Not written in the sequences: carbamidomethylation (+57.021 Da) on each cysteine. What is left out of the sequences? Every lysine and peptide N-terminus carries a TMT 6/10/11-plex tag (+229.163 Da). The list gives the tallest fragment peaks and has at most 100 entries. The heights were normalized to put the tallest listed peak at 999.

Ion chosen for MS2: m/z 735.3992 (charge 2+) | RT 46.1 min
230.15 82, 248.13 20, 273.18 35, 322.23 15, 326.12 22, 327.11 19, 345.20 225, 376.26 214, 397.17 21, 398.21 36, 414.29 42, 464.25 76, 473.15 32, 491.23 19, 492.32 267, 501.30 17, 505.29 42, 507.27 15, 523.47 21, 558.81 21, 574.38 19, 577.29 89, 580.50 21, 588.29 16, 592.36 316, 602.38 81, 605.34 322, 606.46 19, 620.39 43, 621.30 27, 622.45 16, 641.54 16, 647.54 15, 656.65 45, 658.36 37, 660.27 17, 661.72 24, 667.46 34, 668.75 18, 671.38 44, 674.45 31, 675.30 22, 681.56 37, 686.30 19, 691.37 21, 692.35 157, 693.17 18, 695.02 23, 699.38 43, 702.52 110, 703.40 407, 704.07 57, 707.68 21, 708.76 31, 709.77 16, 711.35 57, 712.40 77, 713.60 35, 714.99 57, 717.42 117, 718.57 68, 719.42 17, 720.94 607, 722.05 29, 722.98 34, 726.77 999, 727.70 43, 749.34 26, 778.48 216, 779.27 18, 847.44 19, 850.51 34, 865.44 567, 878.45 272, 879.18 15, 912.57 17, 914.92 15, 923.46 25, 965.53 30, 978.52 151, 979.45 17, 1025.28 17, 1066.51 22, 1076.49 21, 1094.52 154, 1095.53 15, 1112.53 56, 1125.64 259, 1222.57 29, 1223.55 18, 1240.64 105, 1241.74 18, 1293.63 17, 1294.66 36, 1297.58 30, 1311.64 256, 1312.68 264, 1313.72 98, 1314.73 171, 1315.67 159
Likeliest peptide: DFISGESEK, probability 0.99
Modifications: only the fixed ones | Chemical formula: C59[13C]8H106N12[15N]2O22 | Calculated monoisotopic mass: 1468.7815 Da | Share of listed intensity explained: 56% | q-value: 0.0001 | Species: Homo sapiens | Residues the ladder does not order: none
Annotation:
m/z 345.20: b1
m/z 376.26: y1
m/z 464.25: a2
m/z 492.32: b2
m/z 505.29: y2
m/z 577.29: a3
m/z 592.36: y3
m/z 605.34: b3
m/z 606.46: b3 M+1
m/z 674.45: b4-H2O
m/z 692.35: b4
m/z 693.17: b4 M+1
m/z 703.40: y4-H2O
m/z 726.77: parent-H2O++
m/z 749.34: b5
m/z 778.48: y5
m/z 865.44: y6
m/z 878.45: b6
m/z 965.53: b7
m/z 978.52: y7
m/z 979.45: y7 M+1
m/z 1066.51: a8
m/z 1076.49: b8-H2O
m/z 1094.52: b8
m/z 1095.53: b8 M+1
m/z 1125.64: y8

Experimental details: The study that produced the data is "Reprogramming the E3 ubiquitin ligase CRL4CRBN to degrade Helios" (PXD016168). The sample originates from Homo sapiens. Digestion of the proteins employed trypsin. Instrument = Orbitrap Fusion Lumos; fragmentation = CID. MS2 resolution: low (0.5 m/z tolerance).